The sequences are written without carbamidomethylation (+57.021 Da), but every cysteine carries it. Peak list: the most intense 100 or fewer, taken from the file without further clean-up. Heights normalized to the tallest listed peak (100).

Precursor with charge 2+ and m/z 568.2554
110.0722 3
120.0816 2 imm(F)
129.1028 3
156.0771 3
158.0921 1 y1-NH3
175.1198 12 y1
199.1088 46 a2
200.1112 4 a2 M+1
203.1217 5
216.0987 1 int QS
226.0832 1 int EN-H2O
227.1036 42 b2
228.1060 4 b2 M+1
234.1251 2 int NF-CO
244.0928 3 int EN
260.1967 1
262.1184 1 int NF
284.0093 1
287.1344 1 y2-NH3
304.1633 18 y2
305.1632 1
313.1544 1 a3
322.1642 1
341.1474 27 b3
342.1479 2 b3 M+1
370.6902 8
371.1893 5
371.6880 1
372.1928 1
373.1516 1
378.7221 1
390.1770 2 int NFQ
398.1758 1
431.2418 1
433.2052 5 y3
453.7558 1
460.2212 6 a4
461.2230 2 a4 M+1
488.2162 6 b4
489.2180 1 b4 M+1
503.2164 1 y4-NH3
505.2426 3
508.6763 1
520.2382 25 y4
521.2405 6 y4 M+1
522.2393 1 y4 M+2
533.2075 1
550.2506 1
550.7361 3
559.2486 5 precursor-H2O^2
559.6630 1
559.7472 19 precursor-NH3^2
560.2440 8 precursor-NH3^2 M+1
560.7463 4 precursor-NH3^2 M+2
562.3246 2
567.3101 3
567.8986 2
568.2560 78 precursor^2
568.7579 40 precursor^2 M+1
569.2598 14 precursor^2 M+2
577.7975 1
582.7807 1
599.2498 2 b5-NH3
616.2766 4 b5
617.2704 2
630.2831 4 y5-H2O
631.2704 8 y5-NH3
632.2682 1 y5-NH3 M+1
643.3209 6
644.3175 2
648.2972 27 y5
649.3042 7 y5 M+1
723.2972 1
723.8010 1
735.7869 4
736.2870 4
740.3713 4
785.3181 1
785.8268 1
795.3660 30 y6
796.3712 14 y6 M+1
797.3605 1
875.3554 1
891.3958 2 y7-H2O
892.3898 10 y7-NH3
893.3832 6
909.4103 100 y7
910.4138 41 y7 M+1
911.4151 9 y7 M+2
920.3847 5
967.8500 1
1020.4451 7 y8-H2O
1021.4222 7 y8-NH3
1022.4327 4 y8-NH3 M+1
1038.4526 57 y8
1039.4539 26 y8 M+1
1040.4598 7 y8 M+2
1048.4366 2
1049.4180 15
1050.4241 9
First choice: PENFQSEER - near certain
Modified residues: none | Error: +1.8 ppm | Bonds covered: 8 of 8 | From protein: Ubiquitin carboxyl-terminal hydrolase 47 (USP47, Q96K76) | Organism: Homo sapiens

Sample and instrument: Biological source: Homo sapiens. Fragmentation | HCD.